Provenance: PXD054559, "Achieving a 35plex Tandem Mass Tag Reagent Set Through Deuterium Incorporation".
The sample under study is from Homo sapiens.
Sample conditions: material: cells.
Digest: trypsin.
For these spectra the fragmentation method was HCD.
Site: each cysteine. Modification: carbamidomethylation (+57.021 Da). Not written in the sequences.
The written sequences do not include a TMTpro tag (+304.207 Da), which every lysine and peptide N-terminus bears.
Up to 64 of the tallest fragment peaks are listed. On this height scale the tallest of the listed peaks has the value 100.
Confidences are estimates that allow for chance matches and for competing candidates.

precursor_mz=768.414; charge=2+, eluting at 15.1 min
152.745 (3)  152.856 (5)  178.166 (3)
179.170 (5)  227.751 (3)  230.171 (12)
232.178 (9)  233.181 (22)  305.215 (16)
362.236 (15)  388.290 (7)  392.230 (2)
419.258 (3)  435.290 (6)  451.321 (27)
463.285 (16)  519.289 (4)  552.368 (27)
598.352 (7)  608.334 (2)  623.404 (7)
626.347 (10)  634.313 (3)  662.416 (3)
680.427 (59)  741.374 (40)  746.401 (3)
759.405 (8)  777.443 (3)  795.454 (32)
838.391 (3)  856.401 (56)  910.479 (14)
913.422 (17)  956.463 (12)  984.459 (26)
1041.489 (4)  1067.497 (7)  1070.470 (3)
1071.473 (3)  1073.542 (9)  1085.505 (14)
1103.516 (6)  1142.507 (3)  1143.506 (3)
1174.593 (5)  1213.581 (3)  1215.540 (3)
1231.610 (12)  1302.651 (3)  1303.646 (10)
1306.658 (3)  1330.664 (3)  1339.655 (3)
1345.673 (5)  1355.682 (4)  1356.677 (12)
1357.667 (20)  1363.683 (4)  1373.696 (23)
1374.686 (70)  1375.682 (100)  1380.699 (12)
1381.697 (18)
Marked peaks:
  680.427 y4
  856.401 b5
  741.374 b4
  795.454 y5
  451.321 y1
  552.368 y2
  984.459 b7
  913.422 b6
  305.215 cleaved tag
  463.285 b2
  362.236 b1
  1085.505 b8
  910.479 y6
  956.463 a7
  626.347 b3
  1073.542 y7
  759.405 precursor-H2O 2+
  623.404 y3
  1067.497 b8-H2O
  598.352 a3
  435.290 a2
  1174.593 y8
  838.391 b5-H2O
  777.443 y5-H2O
  662.416 y4-H2O
  608.334 b3-H2O
Hits:
1. GTYDDGATK | confident, 99%
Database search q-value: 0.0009
Source protein: Protein FAM3C (FAM3C, Q92520)
Residues: 148-156
Protein's organism: Homo sapiens
Peptide ends: one end was not made by the enzyme
Residues the ladder does not order: none